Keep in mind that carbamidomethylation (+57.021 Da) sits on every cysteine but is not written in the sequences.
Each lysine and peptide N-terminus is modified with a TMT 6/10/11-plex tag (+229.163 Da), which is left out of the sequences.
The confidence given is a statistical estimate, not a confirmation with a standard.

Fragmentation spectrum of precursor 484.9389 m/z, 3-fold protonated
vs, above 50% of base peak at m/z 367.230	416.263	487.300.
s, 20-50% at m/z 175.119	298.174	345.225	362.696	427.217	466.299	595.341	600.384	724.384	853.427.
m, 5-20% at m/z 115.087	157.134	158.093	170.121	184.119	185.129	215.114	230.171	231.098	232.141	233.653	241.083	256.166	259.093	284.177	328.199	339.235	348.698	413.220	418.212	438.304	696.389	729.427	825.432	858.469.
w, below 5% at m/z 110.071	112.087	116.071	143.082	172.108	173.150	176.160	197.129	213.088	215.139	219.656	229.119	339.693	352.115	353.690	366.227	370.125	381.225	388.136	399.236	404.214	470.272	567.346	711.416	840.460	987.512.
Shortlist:
1. HVEEELAAIGR (confidence 0.99)
Modified residues: only the fixed ones
Calculated mass: 1451.7935 Da
Precursor mass error: +0.9 ppm
Intensity explained: 91%
Bonds covered: 10 of 10
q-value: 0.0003
Order not fixed by the main ion series: none
Marked peaks: 175.12 y1, 232.14 y2, 345.23 y3, 416.26 y4, 487.30 y5, 600.38 y6, 729.43 y7, 858.47 y8, 987.51 y9, 367.23 b1, 184.12 b1++, 466.30 b2, 233.65 b2++, 595.34 b3, 298.17 b3++, 724.38 b4, 362.70 b4++, 853.43 b5, 427.22 b5++, 158.09 y1-NH3, 215.11 y2-NH3, 328.20 y3-NH3, 399.24 y4-NH3, 470.27 y5-NH3, 711.42 y7-H2O, 840.46 y8-H2O, 353.69 b4-H2O++, 418.21 b5-H2O++, 339.24 a1, 438.30 a2, 567.35 a3, 696.39 a4, 825.43 a5, 115.09 int AA-CO, 143.08 int AA, 157.13 int LA-CO, 185.13 int LA, 229.12 int VE, 231.10 int EE-CO, 241.08 int EE-H2O, 256.17 int LAA, 259.09 int EE, 370.13 int EEE-H2O, 388.14 int EEE, 110.07 imm(H), 112.09 imm(R-NH3), 230.17 whole tag

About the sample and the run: The material is from Synechococcus elongatus PCC 7942 = FACHB-805. Recorded for this sample: strain: PCC 7942; time: dawn; extract: insoluble pellet fraction. Digested with trypsin. The fragmentation method was HCD, and the measurements were made on Orbitrap Fusion Lumos.